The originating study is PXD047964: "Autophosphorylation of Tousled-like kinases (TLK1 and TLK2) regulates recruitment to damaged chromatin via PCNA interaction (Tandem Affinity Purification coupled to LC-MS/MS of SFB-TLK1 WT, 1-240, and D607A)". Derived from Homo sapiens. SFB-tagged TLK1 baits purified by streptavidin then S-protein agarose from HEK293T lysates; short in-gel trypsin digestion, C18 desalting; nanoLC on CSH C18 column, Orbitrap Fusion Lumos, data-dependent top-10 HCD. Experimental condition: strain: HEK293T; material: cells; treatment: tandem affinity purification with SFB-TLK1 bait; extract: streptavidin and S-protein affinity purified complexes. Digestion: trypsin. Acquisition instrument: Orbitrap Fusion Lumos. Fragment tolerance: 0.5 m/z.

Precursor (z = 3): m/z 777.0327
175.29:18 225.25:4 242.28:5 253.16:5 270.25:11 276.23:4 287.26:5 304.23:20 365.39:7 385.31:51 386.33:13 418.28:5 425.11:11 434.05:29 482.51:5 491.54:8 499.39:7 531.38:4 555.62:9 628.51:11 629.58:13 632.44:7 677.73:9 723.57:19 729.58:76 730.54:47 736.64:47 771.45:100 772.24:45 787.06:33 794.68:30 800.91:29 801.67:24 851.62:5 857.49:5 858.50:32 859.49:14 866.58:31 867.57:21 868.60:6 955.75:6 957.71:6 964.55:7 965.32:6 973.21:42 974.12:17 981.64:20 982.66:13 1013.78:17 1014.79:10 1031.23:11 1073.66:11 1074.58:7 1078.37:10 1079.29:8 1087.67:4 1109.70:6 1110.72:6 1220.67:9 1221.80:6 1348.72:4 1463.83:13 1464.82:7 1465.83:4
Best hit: RIN[Deamidated]NEDN[Deamidated]SQFKDHPTLNER
Confidence in the match: 0.80
Also possible: RINN[Deamidated]EDN[Deamidated]SQFKDHPTLNER, probability 0.05; RIN[Deamidated]NEDNSQ[Deamidated]FKDHPTLNER, probability 0.05
Too few site-determining ions to place the modification firmly.
Observed mass: 2328.076 Da
Marked peaks (top candidate): 175.29 = y1; 242.28 = a2; 270.25 = b2; 287.26 = y2-NH3; 304.23 = y2; 365.39 = y6 2+; 385.31 = b3; 386.33 = b3 isotope; 418.28 = y3; 434.05 = y7 2+; 499.39 = b4; 531.38 = y4; 555.62 = y9 2+; 628.51 = b5; 632.44 = y5; 723.57 = b12-H2O 2+; 729.58 = y6; 736.64 = y12 2+; 771.45 = precursor-H2O 3+; 800.91 = b13 2+; 851.62 = y14 2+; 858.50 = b7; 859.49 = b7 isotope; 866.58 = y7; 867.57 = y7 isotope; 973.21 = y16 2+; 981.64 = y8; 982.66 = y8 isotope; 1013.78 = b17 2+; 1073.66 = b9; 1074.58 = b9 isotope; 1078.37 = b18 2+ or y18-H2O 2+; 1109.70 = y9; 1220.67 = b10; 1221.80 = b10 isotope; 1348.72 = b11; 1463.83 = b12; 1464.82 = b12 isotope